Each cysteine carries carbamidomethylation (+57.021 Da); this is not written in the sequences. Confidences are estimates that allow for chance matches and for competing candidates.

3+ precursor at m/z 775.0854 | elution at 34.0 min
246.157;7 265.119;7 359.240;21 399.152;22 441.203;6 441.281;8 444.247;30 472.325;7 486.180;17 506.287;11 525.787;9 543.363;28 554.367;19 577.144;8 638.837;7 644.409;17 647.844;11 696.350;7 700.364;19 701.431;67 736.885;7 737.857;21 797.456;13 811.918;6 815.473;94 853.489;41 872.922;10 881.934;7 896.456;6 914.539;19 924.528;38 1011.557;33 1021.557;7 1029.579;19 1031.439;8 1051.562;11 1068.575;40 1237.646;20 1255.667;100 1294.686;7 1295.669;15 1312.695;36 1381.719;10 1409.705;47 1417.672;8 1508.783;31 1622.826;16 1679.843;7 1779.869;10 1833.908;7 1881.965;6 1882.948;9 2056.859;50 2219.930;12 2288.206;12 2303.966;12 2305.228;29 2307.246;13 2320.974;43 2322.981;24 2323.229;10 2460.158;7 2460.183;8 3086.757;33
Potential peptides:
#1 KQLALGGGGAASGPEDVNGTALIAR 0.99
PTMs: none | Chemical formula: C98H167N31O34 | Calculated monoisotopic mass: 2322.2292 Da | Precursor mass error: +2.2 ppm | Explained intensity: 70% | Backbone bonds with an ion: 15 of 24 | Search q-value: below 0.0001 | From protein: Alanine--tRNA ligase (alaS, Q9A5C1) | Organism: Caulobacter vibrioides | Measured neutral mass: 2322.234 Da | Stretches of unproven order: K1-A4, G6-A10, P14-E15, A24-R25
Matched peaks: y2 = 246.157; y3 = 359.240; int GPED = 399.152; b4 = 441.281; y4 = 472.325; b12^2+ = 506.287; b13-18^2+ = 525.787; y5 = 543.363; b5 = 554.367; b15-18^2+ = 638.837; y6 = 644.409; b15^2+ = 647.844; b16-18^2+ = 696.350; y14^2+ = 700.364; y7 = 701.431; y8-18 = 797.456; b18^2+ = 811.918; y8 = 815.473; b10 = 853.489; b20-18^2+ = 881.934; y9 = 914.539; b11 = 924.528; b12 = 1011.557; y10 = 1029.579; b13-17 = 1051.562; b13 = 1068.575; y12-18 = 1237.646; y12 = 1255.667; b15 = 1294.686; y13-17 = 1295.669; y13 = 1312.695; y14-18 = 1381.719; b16 = 1409.705; b17 = 1508.783; b18 = 1622.826; b19 = 1679.843; b21-18 = 1833.908; y21 = 1882.948; p = 2323.229

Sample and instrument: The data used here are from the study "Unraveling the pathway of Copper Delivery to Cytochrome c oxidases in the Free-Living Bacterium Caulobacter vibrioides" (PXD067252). Organism of origin: Caulobacter vibrioides NA1000. Digestion was done with trypsin. Run on timsTOF Pro.